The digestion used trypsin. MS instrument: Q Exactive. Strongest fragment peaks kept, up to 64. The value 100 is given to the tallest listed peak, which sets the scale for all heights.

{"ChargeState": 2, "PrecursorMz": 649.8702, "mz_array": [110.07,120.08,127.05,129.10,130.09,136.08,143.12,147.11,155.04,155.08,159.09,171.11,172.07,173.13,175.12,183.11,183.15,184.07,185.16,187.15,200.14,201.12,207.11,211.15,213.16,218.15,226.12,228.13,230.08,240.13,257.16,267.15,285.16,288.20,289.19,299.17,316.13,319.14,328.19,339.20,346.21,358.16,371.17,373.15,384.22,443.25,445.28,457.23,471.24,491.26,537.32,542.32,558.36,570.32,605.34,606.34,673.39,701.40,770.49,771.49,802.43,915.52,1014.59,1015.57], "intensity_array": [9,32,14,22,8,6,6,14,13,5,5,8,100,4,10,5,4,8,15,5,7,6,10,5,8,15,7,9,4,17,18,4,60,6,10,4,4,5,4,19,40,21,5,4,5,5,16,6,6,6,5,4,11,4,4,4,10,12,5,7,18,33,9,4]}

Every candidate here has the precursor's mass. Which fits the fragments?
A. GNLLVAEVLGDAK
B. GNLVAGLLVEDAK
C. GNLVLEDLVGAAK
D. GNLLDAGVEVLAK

Final answer: C, GNLVLEDLVGAAK.

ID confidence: 99%
Fragment matches: 129.10 -> y1-H2O+, 130.09 -> y1-NH3+, 147.11 -> y1+, 155.04 -> b2-NH3+, 172.07 -> b2+, 185.16 -> int. LV-CO, 200.14 -> y2-H2O+, 201.12 -> y2-NH3+, 213.16 -> int. LV, 218.15 -> y2+, 228.13 -> int. NL, 257.16 -> a3+, 267.15 -> b3-H2O+, 285.16 -> b3+, 289.19 -> y3+, 299.17 -> int. VGAA, 328.19 -> y7-H2O++, 346.21 -> y4+, 358.16 -> int. LED, 384.22 -> b4+, 445.28 -> y5+, 457.23 -> int. VLED, 471.24 -> int. LEDL, 558.36 -> y6+, 673.39 -> y7+, 802.43 -> y8+, 915.52 -> y9+, 1014.59 -> y10+